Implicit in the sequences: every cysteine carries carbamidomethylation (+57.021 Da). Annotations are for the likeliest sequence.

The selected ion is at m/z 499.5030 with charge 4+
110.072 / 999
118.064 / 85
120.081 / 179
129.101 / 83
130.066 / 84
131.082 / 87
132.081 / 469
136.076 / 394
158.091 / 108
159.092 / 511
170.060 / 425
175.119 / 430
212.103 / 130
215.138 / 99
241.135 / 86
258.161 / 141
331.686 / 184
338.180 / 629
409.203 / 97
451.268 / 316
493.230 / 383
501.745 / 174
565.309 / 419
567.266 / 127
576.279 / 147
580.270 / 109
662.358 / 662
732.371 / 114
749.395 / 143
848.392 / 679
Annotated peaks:
y1 175.119
y2 338.180
y3 451.268
y4 565.309
y5 662.358
y5^2+ 331.686
y6 749.395
b8^2+ 501.745
b9^2+ 567.266
y1-NH3 158.091
y6-NH3 732.371
a2 258.161
internal PN 212.103
Imm-H 110.072
Imm-Y 136.076
Imm-W 159.092
Potential peptides:
  WVDDHLVHMLSPNIYR: high
PTMs: none
Calculated mass: 1993.9833 Da
Matched intensity: 65%
Protein: Prostaglandin E synthase 2 (LOC101268179, A0A3Q7H3K3)
Protein positions: 246-261
Residues whose order the peaks leave open: W1-H8

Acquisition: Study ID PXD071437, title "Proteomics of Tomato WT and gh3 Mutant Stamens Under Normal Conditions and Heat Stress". Sample source (organism): Solanum lycopersicum. Experimental condition: strain: Micro-Tom; material: stamens from 10 mm floral buds. The digest was prepared with trypsin. The instrument in this experiment was Q Exactive.